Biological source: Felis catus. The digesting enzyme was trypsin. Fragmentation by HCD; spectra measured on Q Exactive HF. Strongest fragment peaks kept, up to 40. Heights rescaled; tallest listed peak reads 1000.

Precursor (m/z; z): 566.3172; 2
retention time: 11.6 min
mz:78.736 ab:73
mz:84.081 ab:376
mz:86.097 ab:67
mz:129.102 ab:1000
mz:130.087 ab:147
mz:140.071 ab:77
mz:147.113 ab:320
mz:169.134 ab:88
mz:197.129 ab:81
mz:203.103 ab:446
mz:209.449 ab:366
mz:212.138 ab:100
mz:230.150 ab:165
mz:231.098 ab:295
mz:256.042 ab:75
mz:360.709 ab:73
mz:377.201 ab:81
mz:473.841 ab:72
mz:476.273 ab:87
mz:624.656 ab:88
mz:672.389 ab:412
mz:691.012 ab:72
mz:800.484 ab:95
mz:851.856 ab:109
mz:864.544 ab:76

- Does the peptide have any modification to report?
  No modification to report.

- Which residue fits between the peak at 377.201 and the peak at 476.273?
  The distance between the peaks is 99.072, which fits the residue mass of valine (V), 99.068.

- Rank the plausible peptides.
  TETKPVVTEK
Posterior probability: 0.99
Could also be: none found

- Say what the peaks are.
  imm(K-NH3): 84.081
y1-H2O: 129.102
y1-NH3: 130.087
y1: 147.113
a2: 203.103
b2: 231.098
y3: 377.201
y4: 476.273
y6: 672.389
y7: 800.484

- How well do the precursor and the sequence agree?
  Referenced to the computed m/z of 566.3164, the error is +1.4 ppm.